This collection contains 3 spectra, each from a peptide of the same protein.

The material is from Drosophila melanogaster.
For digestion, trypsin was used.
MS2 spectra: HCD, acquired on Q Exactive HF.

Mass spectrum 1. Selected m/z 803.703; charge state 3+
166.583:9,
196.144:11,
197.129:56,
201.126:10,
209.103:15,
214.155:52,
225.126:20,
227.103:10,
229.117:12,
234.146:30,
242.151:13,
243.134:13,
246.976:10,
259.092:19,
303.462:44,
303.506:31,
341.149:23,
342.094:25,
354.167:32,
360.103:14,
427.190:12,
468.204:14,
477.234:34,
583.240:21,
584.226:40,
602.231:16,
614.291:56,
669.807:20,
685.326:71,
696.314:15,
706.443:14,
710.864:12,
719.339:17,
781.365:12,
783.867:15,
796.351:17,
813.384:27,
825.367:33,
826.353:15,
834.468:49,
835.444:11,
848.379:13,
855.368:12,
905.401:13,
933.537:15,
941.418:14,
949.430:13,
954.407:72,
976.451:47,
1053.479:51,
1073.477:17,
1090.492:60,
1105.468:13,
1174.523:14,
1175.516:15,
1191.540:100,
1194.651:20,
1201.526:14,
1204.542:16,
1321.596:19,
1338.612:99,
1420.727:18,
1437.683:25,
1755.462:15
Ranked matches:
  QLEDDLEEVFTNYQAHNESK	0.99
Interpreted peaks:
166.583:9 = unknown,
196.144:11 = unknown,
197.129:56 = unknown,
201.126:10 = internal DL-CO,
209.103:15 = internal AH,
214.155:52 = a2,
225.126:20 = b2-NH3,
227.103:10 = unknown,
229.117:12 = internal DL,
234.146:30 = y2,
242.151:13 = b2,
243.134:13 = internal LE,
246.976:10 = unknown,
259.092:19 = internal EE,
303.462:44 = unknown,
303.506:31 = unknown,
341.149:23 = unknown,
342.094:25 = internal EDD-H2O,
354.167:32 = b3-NH3,
360.103:14 = internal EDD,
427.190:12 = unknown,
468.204:14 = b4-H2O,
477.234:34 = y4,
583.240:21 = b5-H2O,
584.226:40 = b5-NH3,
602.231:16 = unknown,
614.291:56 = y5,
669.807:20 = y11 2+,
685.326:71 = y6,
696.314:15 = b6-H2O,
706.443:14 = unknown,
710.864:12 = unknown,
719.339:17 = y12 2+,
781.365:12 = unknown,
783.867:15 = y13 2+,
796.351:17 = y7-NH3,
813.384:27 = y7,
825.367:33 = b7-H2O,
826.353:15 = b7-NH3,
834.468:49 = unknown,
835.444:11 = unknown,
848.379:13 = y14 2+,
855.368:12 = unknown,
905.401:13 = unknown,
933.537:15 = unknown,
941.418:14 = unknown,
949.430:13 = unknown,
954.407:72 = b8-H2O,
976.451:47 = y8,
1053.479:51 = b9-H2O,
1073.477:17 = y9-NH3,
1090.492:60 = y9,
1105.468:13 = unknown,
1174.523:14 = y10-NH3,
1175.516:15 = unknown,
1191.540:100 = y10,
1194.651:20 = unknown,
1201.526:14 = b10-NH3,
1204.542:16 = unknown,
1321.596:19 = y11-NH3,
1338.612:99 = y11,
1420.727:18 = unknown,
1437.683:25 = y12,
1755.462:15 = unknown

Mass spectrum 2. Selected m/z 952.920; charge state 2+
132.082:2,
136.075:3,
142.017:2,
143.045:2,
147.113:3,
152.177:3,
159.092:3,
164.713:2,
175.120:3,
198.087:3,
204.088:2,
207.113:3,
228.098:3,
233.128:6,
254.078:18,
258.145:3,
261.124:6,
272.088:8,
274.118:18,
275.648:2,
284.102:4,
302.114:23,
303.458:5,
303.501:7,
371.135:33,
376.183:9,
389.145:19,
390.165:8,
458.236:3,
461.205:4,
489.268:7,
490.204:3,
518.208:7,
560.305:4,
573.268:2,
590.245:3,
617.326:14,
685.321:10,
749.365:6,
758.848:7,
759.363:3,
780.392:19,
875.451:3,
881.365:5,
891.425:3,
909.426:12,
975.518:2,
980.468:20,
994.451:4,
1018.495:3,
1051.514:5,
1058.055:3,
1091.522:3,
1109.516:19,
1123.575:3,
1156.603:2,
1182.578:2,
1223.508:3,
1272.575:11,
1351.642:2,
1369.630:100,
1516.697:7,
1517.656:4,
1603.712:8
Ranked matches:
  DWSFPYEAEYGALGGDK	0.99
Interpreted peaks:
132.082:2 = unknown,
136.075:3 = imm Y,
142.017:2 = unknown,
143.045:2 = unknown,
147.113:3 = y1,
152.177:3 = unknown,
159.092:3 = imm W,
164.713:2 = unknown,
175.120:3 = unknown,
198.087:3 = unknown,
204.088:2 = unknown,
207.113:3 = unknown,
228.098:3 = unknown,
233.128:6 = internal PY-CO,
254.078:18 = unknown,
258.145:3 = unknown,
261.124:6 = internal PY,
272.088:8 = unknown,
274.118:18 = a2,
275.648:2 = unknown,
284.102:4 = b2-H2O,
302.114:23 = b2,
303.458:5 = unknown,
303.501:7 = unknown,
371.135:33 = b3-H2O,
376.183:9 = y4,
389.145:19 = b3,
390.165:8 = internal PYE,
458.236:3 = unknown,
461.205:4 = internal PYEA,
489.268:7 = y5,
490.204:3 = unknown,
518.208:7 = b4-H2O,
560.305:4 = y6,
573.268:2 = unknown,
590.245:3 = internal PYEAE,
617.326:14 = y7,
685.321:10 = y13 2+,
749.365:6 = unknown,
758.848:7 = y14 2+,
759.363:3 = unknown,
780.392:19 = y8,
875.451:3 = unknown,
881.365:5 = unknown,
891.425:3 = y9-H2O,
909.426:12 = y9,
975.518:2 = unknown,
980.468:20 = y10,
994.451:4 = unknown,
1018.495:3 = unknown,
1051.514:5 = unknown,
1058.055:3 = unknown,
1091.522:3 = unknown,
1109.516:19 = y11,
1123.575:3 = unknown,
1156.603:2 = unknown,
1182.578:2 = unknown,
1223.508:3 = unknown,
1272.575:11 = y12,
1351.642:2 = unknown,
1369.630:100 = y13,
1516.697:7 = y14,
1517.656:4 = unknown,
1603.712:8 = y15

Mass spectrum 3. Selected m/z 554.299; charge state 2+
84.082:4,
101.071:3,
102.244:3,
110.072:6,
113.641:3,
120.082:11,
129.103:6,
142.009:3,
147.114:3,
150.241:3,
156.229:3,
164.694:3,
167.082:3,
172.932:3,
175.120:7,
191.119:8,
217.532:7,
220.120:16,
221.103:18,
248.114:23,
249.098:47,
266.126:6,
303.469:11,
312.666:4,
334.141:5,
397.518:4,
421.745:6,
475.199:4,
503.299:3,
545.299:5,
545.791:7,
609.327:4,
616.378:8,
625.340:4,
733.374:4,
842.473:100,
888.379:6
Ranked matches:
  QHPELQSLR	0.99
Interpreted peaks:
84.082:4 = unknown,
101.071:3 = a1,
102.244:3 = unknown,
110.072:6 = imm H,
113.641:3 = unknown,
120.082:11 = unknown,
129.103:6 = unknown,
142.009:3 = unknown,
147.114:3 = unknown,
150.241:3 = unknown,
156.229:3 = unknown,
164.694:3 = unknown,
167.082:3 = unknown,
172.932:3 = unknown,
175.120:7 = y1,
191.119:8 = unknown,
217.532:7 = unknown,
220.120:16 = unknown,
221.103:18 = unknown,
248.114:23 = b2-H2O,
249.098:47 = b2-NH3,
266.126:6 = b2,
303.469:11 = unknown,
312.666:4 = unknown,
334.141:5 = unknown,
397.518:4 = unknown,
421.745:6 = y7 2+,
475.199:4 = b4-NH3,
503.299:3 = y4,
545.299:5 = prec-H2O 2+,
545.791:7 = prec-NH3 2+,
609.327:4 = unknown,
616.378:8 = y5,
625.340:4 = unknown,
733.374:4 = b6,
842.473:100 = y7,
888.379:6 = unknown

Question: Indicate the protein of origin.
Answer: Atlastin (atl, Q9VC57).

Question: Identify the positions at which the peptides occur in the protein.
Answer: DWSFPYEAEYGALGGDK (193-209), QHPELQSLR (221-229), QLEDDLEEVFTNYQAHNESK (395-414).

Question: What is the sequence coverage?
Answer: The protein has 541 residues and they cover 46 of them (9%).